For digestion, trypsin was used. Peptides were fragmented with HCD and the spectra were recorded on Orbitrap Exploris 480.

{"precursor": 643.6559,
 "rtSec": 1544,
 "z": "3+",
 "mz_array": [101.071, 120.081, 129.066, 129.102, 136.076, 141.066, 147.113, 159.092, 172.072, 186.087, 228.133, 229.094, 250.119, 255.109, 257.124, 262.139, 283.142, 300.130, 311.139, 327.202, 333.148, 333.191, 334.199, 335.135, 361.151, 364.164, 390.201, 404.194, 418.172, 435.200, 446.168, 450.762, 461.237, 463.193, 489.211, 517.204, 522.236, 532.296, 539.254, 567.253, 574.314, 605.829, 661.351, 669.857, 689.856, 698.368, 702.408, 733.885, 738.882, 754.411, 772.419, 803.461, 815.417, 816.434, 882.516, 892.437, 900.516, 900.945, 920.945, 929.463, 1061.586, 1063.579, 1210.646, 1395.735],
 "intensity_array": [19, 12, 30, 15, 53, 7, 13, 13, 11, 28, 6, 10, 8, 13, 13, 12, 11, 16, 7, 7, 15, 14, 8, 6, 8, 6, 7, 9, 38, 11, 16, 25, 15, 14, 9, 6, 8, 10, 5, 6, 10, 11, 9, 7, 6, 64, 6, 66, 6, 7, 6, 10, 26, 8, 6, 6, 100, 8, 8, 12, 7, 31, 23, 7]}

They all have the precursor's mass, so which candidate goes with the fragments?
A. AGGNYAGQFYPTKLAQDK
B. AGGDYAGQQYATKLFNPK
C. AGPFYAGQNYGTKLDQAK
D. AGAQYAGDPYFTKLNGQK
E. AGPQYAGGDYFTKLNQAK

Answer A: AGGNYAGQFYPTKLAQDK. The matched b and y ions number 24 for A, 5 for B, 8 for C, 4 for D and 4 for E.

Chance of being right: 99%
Assigned peaks: [(101.07, "a(2)+"), (120.08, "immonium F"), (129.07, "b(2)+"), (129.10, "y(1)-H2O+"), (136.08, "immonium Y"), (147.11, "y(1)+"), (172.07, "GN internal"), (186.09, "b(3)+"), (229.09, "GGN internal"), (257.12, "AGQ internal"), (262.14, "y(2)+"), (283.14, "FY-CO internal"), (300.13, "b(4)+"), (311.14, "FY internal"), (327.20, "PTK internal"), (335.14, "GNY internal"), (390.20, "y(3)+"), (404.19, "AGQF internal"), (435.20, "a(5)+"), (446.17, "b(5)-NH3+"), (450.76, "y(8)++"), (461.24, "y(4)+"), (463.19, "b(5)+"), (517.20, "b(6)-NH3+"), (532.30, "y(9)++"), (574.31, "y(5)+"), (605.83, "y(10)++"), (661.35, "y(11)-NH3++"), (669.86, "y(11)++"), (689.86, "y(12)-NH3++"), (698.37, "y(12)++"), (702.41, "y(6)+"), (733.89, "y(13)++"), (803.46, "y(7)+"), (815.42, "y(14)++"), (882.52, "y(8)-H2O+"), (892.44, "y(16)-NH3++"), (900.52, "y(8)+"), (900.95, "y(16)++"), (920.95, "y(17)-NH3++"), (929.46, "y(17)++"), (1063.58, "y(9)+"), (1210.65, "y(10)+"), (1395.74, "y(12)+")]